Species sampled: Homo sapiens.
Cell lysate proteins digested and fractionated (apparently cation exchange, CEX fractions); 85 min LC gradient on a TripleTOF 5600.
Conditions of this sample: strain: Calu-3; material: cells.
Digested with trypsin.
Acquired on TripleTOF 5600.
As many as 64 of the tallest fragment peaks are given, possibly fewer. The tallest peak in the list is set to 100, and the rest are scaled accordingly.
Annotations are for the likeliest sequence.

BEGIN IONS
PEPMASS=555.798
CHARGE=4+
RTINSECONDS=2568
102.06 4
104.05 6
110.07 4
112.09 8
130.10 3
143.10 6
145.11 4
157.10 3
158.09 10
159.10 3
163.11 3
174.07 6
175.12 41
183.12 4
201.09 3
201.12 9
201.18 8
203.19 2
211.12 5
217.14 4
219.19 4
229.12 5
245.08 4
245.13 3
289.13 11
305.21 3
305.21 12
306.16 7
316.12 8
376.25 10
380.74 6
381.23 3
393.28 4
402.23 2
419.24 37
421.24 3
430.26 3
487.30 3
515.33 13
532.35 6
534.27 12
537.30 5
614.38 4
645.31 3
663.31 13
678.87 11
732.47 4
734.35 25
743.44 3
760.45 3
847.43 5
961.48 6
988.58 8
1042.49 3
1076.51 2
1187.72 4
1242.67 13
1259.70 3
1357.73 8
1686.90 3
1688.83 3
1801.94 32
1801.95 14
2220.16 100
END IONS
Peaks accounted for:
* 175.12 = y(1)+ +R
* 306.16 = y(2)+ +M
* 419.24 = y(3)+ +I
* 534.27 = y(4)+ +D
* 663.31 = y(5)+ +E
* 734.35 = y(6)+ +A
* 847.43 = y(7)+ +L
* 961.48 = y(8)+ +N
* 1076.51 = y(9)+ +D
* 1688.83 = y(14)+
* 376.25 = b(1)+ +[iTRAQ8plex]-A
* 532.35 = b(2)+ +R
* 760.45 = b(4)+ +VE
* 380.74 = b(4)++
* 430.26 = b(5)++ +V
* 988.58 = b(6)+ +E
* 1259.70 = b(8)+ +RD
* 1686.90 = b(12)+
* 1801.94 = b(13)+ +D
* 158.09 = y(1)-NH3+
* 289.13 = y(2)-NH3+
* 645.31 = y(5)-H2O+
* 515.33 = b(2)-NH3+
* 614.38 = b(3)-NH3+
* 743.44 = b(4)-NH3+
* 1242.67 = b(8)-NH3+
* 678.87 = b(9)-NH3++
* 732.47 = a(4)+
* 201.09 = int. AE
* 201.12 = int. VE-CO
* 217.14 = int. IM-CO
* 229.12 = int. VE
* 245.08 = int. ED
* 245.13 = int. IM
* 102.06 = E immonium
* 104.05 = M immonium
* 305.21 = cleaved tag
Leading candidate: [iTRAQ8plex]-ARVEVERDNLAEDIMR
How sure: 99%
Theoretical neutral mass: 2219.1635 Da
Cleavages seen: 14 of 15
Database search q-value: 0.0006
Protein match: Vimentin (VIM, P08670)
Position in protein: 169-184
Organism: Homo sapiens